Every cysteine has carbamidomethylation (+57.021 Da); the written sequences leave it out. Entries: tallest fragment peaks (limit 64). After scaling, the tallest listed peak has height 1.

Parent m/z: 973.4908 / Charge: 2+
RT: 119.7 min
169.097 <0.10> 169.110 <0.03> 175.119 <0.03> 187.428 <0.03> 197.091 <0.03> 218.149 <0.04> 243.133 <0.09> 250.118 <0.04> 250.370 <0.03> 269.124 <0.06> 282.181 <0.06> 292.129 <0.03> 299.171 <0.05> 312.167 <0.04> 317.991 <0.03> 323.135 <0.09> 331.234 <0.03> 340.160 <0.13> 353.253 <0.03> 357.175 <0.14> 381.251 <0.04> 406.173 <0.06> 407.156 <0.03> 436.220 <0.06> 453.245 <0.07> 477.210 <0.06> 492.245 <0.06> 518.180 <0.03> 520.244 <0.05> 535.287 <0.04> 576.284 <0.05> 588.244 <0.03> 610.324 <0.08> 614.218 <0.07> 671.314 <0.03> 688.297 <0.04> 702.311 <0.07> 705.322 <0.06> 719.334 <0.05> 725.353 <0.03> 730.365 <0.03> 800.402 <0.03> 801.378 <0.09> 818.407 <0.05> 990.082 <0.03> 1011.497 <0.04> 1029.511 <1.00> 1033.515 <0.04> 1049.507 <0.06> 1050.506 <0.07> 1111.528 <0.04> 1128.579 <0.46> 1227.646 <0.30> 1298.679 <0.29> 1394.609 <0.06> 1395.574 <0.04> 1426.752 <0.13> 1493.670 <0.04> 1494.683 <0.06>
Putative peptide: LENYQAVVPTTWNASPR
Confidence: secure, 99%
Share of listed intensity explained: 64%; Bonds covered: 9 of 16; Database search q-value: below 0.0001; From protein: Hydrogenase large subunit (mbhL2, O67092); Position in protein: 493-509; Taxon: Aquifex aeolicus
Interpreted peaks: 175.12 is y1, 243.13 is b2, 292.13 is internal-YQ, 299.17 is internal-QAV, 357.18 is b3, 406.17 is internal-NYQ, 407.16 is internal-ENY, 477.21 is internal-NYQA, 492.25 is a4, 520.24 is b4, 671.31 is internal-PTTWNA, 702.31 is b6-NH3, 719.33 is b6, 730.37 is y6, 800.40 is b7-H2O, 801.38 is b7-NH3, 818.41 is b7, 1011.50 is y9-H2O, 1029.51 is y9, 1128.58 is y10, 1227.65 is y11, 1298.68 is y12, 1426.75 is y13

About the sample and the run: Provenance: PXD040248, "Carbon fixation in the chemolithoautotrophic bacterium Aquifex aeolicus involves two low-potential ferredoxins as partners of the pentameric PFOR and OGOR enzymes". Sample source (organism): Aquifex aeolicus. Sample conditions: strain: VF5; material: cells; medium: SME mineral medium with thiosulfate under H2/CO2; time: late exponential phase; extract: total protein extract (5% SDS), S-Trap digestion. Protease for the digest: trypsin. Fragment spectra were generated by HCD and measured on Q Exactive.